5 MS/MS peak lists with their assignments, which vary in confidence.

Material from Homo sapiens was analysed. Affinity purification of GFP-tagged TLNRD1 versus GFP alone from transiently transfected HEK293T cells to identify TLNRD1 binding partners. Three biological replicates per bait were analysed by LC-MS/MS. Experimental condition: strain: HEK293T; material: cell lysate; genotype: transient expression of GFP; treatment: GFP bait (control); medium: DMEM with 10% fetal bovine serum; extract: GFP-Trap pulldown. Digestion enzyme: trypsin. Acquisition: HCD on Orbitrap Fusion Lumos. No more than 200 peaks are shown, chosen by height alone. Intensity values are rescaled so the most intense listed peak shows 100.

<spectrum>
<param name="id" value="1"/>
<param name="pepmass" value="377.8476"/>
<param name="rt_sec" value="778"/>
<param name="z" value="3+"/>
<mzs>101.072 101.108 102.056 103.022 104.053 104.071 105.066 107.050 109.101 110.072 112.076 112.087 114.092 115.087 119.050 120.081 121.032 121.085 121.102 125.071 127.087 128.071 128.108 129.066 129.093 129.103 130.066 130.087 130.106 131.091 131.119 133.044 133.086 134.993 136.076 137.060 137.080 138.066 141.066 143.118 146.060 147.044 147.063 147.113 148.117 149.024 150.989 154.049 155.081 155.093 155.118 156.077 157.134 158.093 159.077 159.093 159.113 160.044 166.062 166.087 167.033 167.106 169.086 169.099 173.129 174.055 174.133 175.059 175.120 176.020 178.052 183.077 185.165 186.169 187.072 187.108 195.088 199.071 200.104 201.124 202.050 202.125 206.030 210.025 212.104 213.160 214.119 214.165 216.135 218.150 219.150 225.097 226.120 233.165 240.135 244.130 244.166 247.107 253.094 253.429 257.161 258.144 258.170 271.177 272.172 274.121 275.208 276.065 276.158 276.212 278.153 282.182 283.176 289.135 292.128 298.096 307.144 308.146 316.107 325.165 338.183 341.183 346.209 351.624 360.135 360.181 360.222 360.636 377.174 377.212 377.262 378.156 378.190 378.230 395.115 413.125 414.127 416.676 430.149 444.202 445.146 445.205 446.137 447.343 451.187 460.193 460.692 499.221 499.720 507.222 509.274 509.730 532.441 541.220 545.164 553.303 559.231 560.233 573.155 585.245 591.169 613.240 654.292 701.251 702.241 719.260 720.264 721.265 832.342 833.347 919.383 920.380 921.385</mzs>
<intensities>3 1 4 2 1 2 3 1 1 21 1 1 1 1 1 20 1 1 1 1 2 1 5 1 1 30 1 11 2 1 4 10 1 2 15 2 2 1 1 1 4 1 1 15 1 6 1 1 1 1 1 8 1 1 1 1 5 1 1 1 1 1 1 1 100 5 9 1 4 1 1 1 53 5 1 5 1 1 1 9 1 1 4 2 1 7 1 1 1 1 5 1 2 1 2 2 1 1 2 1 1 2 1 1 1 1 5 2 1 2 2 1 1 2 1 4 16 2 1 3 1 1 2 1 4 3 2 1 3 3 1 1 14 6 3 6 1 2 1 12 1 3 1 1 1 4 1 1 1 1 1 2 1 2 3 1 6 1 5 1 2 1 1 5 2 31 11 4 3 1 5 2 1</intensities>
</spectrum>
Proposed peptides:
- LVSVC[Propionamide]DHC[Carbamidomethyl]K (prob. 75%)
Marked peaks:
- imm(K), 101.108
- imm(H), 110.072
- y1-H2O, 129.103
- y1-NH3, 130.087
- y1-H2O+i, 130.106
- y1-NH3+i, 131.091
- imm(C(cam)), 133.044
- y1, 147.113
- y1+i, 148.117
- a2, 185.165
- a2+i, 186.169
- b2, 213.160
- b2+i, 214.165
- b3-H2O, 282.182
- y2-H2O, 289.135
- y2, 307.144
- y2+i, 308.146
- internal-DHC[Carbamidomethyl], 413.125
- internal-DHC[Carbamidomethyl]+i, 414.127
- y6²⁺, 416.676
- y3, 444.202
- y3+i, 445.205
- y7-H2O²⁺, 451.187
- y7²⁺, 460.193
- y7²⁺+i, 460.692
- y8²⁺, 509.730
- y4-H2O, 541.220
- y4, 559.231
- y4+i, 560.233
- y6, 832.342
- y6+i, 833.347
- y7, 919.383
- y7+i, 920.380
- y7+2i, 921.385

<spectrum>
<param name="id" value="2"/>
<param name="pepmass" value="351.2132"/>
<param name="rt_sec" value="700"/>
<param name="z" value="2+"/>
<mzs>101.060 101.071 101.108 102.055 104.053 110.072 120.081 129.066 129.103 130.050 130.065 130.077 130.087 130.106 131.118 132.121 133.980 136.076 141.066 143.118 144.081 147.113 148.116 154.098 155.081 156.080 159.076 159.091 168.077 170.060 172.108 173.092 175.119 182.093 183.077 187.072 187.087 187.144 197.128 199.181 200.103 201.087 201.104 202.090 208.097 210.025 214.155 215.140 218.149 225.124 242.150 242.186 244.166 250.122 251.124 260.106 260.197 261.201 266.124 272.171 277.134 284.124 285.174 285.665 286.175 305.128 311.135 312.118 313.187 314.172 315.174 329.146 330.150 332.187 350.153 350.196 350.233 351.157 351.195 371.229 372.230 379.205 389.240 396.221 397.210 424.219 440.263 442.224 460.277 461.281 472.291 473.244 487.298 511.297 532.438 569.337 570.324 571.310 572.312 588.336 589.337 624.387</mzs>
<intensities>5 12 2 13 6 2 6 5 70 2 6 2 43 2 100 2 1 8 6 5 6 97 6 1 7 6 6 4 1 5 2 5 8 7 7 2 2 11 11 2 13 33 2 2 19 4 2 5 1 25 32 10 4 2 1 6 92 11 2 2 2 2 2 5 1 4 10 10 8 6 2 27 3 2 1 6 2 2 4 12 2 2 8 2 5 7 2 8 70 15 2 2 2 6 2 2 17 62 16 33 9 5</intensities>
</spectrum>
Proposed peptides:
- EGAALLK (prob. 35%)
- LSGPSLK (prob. 15%)
- [Formyl]-TAIGALK (prob. 10%)
More than one sequence is compatible with the scan.
Marked peaks (first sequence):
- imm(K), 101.108
- a1, 102.055
- y1-H2O, 129.103
- y1-NH3, 130.087
- y1, 147.113
- y1+i, 148.116
- a2, 159.076
- b2, 187.072
- internal-GAA, 200.103
- internal-GAA+i, 201.104
- y2-H2O, 242.186
- y2, 260.197
- y2+i, 261.201
- b4-H2O, 311.135
- internal-GAAL, 313.187
- b4, 329.146
- b4+i, 330.150
- b5-H2O, 424.219

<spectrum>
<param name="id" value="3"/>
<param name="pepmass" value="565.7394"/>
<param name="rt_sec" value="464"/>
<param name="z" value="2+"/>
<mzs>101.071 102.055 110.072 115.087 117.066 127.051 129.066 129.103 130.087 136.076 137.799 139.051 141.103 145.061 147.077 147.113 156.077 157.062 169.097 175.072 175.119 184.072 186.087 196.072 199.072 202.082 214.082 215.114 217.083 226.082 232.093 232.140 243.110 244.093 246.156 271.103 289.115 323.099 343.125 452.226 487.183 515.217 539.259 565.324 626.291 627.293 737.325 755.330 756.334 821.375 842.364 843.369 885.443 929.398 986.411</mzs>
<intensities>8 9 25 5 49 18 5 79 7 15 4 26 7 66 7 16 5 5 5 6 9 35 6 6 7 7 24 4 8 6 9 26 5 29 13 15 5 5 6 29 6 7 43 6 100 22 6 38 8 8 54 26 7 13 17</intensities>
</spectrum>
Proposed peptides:
- GSGSSQ[Deamidated]SSGYGR (prob. 99%)
Elemental formula: C43H67N15O21
Cleavages seen: 9 of 11
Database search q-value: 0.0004
Protein: Hornerin (HRNR, Q86YZ3)
Taxon: Homo sapiens
Marked peaks:
- a2, 117.066
- b2-H2O, 127.051
- imm(Y), 136.076
- b2, 145.061
- internal-SS-CO, 147.077
- internal-SS-H2O, 157.062
- internal-SS, 175.072
- y1, 175.119
- b3-H2O, 184.072
- internal-SQ[Deamidated]-H2O, 199.072
- b3, 202.082
- internal-SGS-H2O, 214.082
- y2-NH3, 215.114
- internal-SQ[Deamidated], 217.083
- internal-SGS, 232.093
- y2, 232.140
- b4-H2O, 271.103
- b4, 289.115
- y4, 452.226
- b6-H2O, 487.183
- y5, 539.259
- y6, 626.291
- y6+i, 627.293
- y7-H2O, 737.325
- y7, 755.330
- y7+i, 756.334
- y8, 842.364
- y8+i, 843.369
- y9, 929.398
- y10, 986.411

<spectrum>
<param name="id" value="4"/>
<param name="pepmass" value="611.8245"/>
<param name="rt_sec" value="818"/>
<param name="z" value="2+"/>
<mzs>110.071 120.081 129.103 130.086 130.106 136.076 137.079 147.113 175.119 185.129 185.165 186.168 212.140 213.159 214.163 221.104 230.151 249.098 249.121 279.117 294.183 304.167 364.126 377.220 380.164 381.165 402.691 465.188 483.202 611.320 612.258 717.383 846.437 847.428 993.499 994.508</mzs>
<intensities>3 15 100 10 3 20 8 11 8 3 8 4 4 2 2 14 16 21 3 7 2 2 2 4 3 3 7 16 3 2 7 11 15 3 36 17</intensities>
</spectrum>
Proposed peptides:
- TKFETEQALR (prob. 85%)
Elemental formula: C53H87N15O18
Cleavages seen: 4 of 9
Marked peaks:
- imm(F), 120.081
- y1, 175.119
- b2-H2O, 212.140
- b2, 230.151
- b3, 377.220
- y6, 717.383
- y7, 846.437
- y8, 993.499
- y8+i, 994.508

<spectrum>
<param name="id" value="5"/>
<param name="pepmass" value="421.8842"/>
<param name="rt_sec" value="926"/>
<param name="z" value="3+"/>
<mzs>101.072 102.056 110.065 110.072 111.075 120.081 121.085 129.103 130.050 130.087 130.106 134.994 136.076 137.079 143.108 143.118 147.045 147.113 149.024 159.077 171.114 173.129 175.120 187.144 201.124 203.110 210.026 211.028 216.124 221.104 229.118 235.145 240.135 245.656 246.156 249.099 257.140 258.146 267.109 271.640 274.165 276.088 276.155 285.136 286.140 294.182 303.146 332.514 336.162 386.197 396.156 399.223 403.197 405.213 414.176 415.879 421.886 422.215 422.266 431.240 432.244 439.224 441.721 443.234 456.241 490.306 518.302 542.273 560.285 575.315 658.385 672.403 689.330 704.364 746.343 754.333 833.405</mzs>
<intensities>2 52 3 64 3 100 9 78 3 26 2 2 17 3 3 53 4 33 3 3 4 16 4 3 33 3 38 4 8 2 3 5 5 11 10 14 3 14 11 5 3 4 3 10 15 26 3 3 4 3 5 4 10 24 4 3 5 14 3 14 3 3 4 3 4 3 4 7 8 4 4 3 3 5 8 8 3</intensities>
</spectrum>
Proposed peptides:
- FK[Methyl]DLGEEHFK (prob. 60%)
- FKD[Methyl]LGEEHFK (prob. 25%)
Too few site-determining ions to place the modification firmly.
Protein: Albumin (ALB, P02769)
Position in protein: 35-44
Taxon: Bos taurus
Marked peaks (first sequence):
- imm(E), 102.056
- imm(H), 110.072
- imm(H)+i, 111.075
- imm(F), 120.081
- imm(F)+i, 121.085
- y1-H2O, 129.103
- y1-NH3, 130.087
- y1-H2O+i, 130.106
- internal-LG-CO, 143.118
- y1, 147.113
- internal-LG, 171.114
- internal-DL-CO, 201.124
- b3²⁺, 203.110
- y3²⁺, 216.124
- internal-DL, 229.118
- internal-EH-H2O, 249.099
- internal-HF-CO, 257.140
- internal-K[Methyl]D, 258.146
- internal-EH, 267.109
- y4-H2O²⁺, 271.640
- internal-HF, 285.136
- internal-DLG, 286.140
- y2, 294.182
- y5-H2O²⁺, 336.162
- internal-EEH, 396.156
- b3, 405.213
- internal-EHF, 414.176
- p-H2O³⁺, 415.879
- p³⁺, 421.886
- y3, 431.240
- y3+i, 432.244
- a4, 490.306
- b4, 518.302
- y4-H2O, 542.273
- y4, 560.285
- b5, 575.315
- y5, 689.330
- b6, 704.364
- y6, 746.343
- b7, 833.405